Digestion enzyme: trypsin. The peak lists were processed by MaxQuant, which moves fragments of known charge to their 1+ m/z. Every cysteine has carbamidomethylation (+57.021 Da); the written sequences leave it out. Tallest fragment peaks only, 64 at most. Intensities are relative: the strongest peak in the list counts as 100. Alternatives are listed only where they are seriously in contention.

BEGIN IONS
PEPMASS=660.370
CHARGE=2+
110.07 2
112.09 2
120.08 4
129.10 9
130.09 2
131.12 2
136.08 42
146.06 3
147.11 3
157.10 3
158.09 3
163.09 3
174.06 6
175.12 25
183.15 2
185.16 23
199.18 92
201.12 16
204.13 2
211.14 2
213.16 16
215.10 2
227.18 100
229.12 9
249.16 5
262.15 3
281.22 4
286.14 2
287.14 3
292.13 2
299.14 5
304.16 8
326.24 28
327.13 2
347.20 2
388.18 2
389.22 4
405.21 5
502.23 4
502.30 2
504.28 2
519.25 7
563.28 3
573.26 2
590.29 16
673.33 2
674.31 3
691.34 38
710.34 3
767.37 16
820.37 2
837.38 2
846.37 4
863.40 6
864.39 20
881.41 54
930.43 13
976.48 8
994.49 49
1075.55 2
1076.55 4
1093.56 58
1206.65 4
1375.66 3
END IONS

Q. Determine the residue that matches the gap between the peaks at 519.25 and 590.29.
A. A difference of 71.04 is observed; it matches alanine (A), residue mass 71.04.

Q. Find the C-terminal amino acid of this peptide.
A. R = arginine.

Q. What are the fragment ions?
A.
175.12 → y(1)+
304.16 → y(2)+
405.21 → y(3)+
519.25 → y(4)+
590.29 → y(5)+
691.34 → y(6)+
881.41 → y(7)+
994.49 → y(8)+
1093.56 → y(9)+
1206.65 → y(10)+
227.18 → b(2)+
326.24 → b(3)+
158.09 → y(1)-NH3+
287.14 → y(2)-NH3+
388.18 → y(3)-NH3+
502.23 → y(4)-NH3+
573.26 → y(5)-NH3+
673.33 → y(6)-H2O+
674.31 → y(6)-NH3+
863.40 → y(7)-H2O+
864.39 → y(7)-NH3+
976.48 → y(8)-H2O+
1075.55 → y(9)-H2O+
1076.55 → y(9)-NH3+
199.18 → a(2)+
185.16 → IV-CO internal
213.16 → IV internal
292.13 → W[+3.9949]T internal
504.28 → VLW[+3.9949]T internal
112.09 → imm. R-NH3

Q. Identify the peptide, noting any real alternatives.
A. {"IIVLW[+3.9949]TANTER": 0.90}

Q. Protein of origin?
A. Inositol-3-phosphate synthase (LOC118271915, A0A9R0DMG0, Spodoptera frugiperda), residues 223 to 233; it is shared, with other genes numbering 1.